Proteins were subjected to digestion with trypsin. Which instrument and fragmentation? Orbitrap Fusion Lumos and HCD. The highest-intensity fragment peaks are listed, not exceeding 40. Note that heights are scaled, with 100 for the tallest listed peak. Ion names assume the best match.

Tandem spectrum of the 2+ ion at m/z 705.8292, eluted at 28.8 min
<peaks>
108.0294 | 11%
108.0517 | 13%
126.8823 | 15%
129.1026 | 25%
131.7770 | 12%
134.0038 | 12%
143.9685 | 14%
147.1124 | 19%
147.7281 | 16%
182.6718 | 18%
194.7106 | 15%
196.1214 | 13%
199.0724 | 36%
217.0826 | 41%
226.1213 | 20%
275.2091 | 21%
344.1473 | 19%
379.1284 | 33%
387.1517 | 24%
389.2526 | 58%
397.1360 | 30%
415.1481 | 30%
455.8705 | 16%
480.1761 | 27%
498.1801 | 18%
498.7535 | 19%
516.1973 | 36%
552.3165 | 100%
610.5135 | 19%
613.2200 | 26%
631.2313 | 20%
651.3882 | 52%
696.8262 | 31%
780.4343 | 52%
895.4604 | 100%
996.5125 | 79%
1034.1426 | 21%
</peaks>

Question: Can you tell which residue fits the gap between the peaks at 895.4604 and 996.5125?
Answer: The gap comes to 101.0521. The residue that fits is threonine (T), residue mass 101.0477.

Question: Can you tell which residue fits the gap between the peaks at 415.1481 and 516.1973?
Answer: Observed difference: 101.0492. Matching residue: threonine (T). Residue mass: 101.0477.

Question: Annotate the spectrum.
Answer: 147.1124 = y1 +K, 275.2091 = y2 +K, 389.2526 = y3 +N, 552.3165 = y4 +Y, 651.3882 = y5 +V, 780.4343 = y6 +E, 895.4604 = y7 +D, 996.5125 = y8 +T, 498.7535 = y8^2, 199.0724 = b2 +[-17.0265]-QS, 415.1481 = b4 +SE, 516.1973 = b5 +T, 631.2313 = b6 +D, 129.1026 = y1-H2O, 397.1360 = b4-H2O, 498.1801 = b5-H2O, 613.2200 = b6-H2O, 387.1517 = a4, 696.8262 = precursor-H2O^2, 217.0826 = int SE, 344.1473 = int DEV

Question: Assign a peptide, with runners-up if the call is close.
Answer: {"[-17.0265]-QSSETDEVYNKK": "99%"}

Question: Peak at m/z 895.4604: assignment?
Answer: The identity of the m/z 895.4604 peak is y7: the last 7 residues (DEVYNKK), charge 1+.

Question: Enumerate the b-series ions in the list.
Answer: b2, b4, b5 and b6.

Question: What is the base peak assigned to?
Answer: Identity of m/z 552.3165: y4 - the last 4 residues (YNKK), charge 1+.